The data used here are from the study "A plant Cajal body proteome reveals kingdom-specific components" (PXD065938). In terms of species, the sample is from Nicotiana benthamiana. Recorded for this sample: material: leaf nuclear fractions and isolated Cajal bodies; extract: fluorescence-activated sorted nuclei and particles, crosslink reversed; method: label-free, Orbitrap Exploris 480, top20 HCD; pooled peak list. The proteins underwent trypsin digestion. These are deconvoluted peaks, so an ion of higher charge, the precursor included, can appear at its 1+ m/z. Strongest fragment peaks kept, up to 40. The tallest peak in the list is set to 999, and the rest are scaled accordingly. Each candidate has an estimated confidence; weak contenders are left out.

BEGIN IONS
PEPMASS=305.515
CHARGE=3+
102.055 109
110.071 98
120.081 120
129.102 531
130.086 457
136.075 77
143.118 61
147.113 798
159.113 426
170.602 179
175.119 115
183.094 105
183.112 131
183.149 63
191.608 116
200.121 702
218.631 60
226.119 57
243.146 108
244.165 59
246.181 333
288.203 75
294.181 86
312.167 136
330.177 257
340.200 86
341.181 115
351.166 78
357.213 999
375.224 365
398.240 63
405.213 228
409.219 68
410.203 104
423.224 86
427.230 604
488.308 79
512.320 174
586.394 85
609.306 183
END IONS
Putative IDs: {"NKSPIEVK": "99%"}
Molecular formula: C40H71N11O13
Intensity explained: 58%
Bond coverage: 6 of 7
Neutral mass: 913.523 Da
Order taken from the database: N1-K2
Fragment matches:
imm(E)	102.055
y1-H2O	129.102
y1-NH3	130.086
y1	147.113
b2-NH3	226.119
b2	243.146
y2	246.181
b3-H2O	312.167
b3	330.177
y3-H2O	357.213
y3	375.224
b4-H2O	409.219
b4-NH3	410.203
b4	427.230
y4	488.308